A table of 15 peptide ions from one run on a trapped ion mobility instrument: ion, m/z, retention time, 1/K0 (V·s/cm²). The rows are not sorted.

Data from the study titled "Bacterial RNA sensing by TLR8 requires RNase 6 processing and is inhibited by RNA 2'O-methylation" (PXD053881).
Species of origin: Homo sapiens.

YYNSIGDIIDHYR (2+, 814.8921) RT 68.8 min; 1/K0 = 1.082
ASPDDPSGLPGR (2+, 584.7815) RT 19.4 min; 1/K0 = 0.868
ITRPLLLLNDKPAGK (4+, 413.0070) RT 39.8 min; 1/K0 = 0.769
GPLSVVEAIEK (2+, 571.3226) RT 66.6 min; 1/K0 = 0.874
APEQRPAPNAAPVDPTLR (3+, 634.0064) RT 28.7 min; 1/K0 = 0.836
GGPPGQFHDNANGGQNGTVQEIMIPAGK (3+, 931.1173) RT 52.2 min; 1/K0 = 0.974
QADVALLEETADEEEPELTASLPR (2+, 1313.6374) RT 84.1 min; 1/K0 = 1.343
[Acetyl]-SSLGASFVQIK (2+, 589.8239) RT 73.4 min; 1/K0 = 0.951
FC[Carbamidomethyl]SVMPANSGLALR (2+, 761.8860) RT 61.4 min; 1/K0 = 1.018
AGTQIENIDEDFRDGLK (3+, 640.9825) RT 61.6 min; 1/K0 = 0.868
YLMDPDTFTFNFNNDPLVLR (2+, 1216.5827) RT 91.4 min; 1/K0 = 1.290
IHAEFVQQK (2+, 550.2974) RT 12.5 min; 1/K0 = 0.879
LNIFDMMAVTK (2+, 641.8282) RT 86.0 min; 1/K0 = 0.928
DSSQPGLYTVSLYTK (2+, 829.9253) RT 65.3 min; 1/K0 = 1.057
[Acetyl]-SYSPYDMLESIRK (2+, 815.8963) RT 77.9 min; 1/K0 = 1.051